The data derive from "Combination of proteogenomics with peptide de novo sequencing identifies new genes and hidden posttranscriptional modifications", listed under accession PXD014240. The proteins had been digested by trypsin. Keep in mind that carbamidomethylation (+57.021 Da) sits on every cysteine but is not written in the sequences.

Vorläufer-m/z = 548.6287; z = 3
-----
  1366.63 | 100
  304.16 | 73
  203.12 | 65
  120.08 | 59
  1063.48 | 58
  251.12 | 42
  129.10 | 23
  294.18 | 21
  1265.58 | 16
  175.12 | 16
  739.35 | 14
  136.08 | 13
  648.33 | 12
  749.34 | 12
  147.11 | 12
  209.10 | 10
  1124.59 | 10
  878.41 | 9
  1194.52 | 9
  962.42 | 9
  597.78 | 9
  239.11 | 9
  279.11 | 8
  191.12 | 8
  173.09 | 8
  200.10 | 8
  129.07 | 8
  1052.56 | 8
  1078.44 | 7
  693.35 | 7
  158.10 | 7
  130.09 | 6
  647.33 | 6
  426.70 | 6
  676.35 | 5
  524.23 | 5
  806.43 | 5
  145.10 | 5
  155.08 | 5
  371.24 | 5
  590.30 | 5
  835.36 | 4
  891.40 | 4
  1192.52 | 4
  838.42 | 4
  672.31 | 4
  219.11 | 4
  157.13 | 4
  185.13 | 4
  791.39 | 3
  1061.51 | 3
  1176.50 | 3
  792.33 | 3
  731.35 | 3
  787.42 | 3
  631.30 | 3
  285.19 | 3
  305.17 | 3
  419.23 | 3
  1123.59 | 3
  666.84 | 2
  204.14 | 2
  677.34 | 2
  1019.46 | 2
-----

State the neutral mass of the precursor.
The calculation (m/z − 1.00728) × 3 returns 1642.864 Da.

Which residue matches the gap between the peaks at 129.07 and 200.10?
Gap 71.03: alanine (A), residue mass 71.04.

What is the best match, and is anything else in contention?
AGAIAHATLVSKDDFK
Assignment confidence: very high

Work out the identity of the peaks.
- y1, 147.11
- y2, 294.18
- y4, 524.23
- y6, 739.35
- y7, 838.42
- y9, 1052.56
- y10, 1123.59
- b2, 129.07
- b3, 200.10
- y1-H2O, 129.10
- y1-NH3, 130.09
- b14-H2O^2, 666.84
- F immonium, 120.08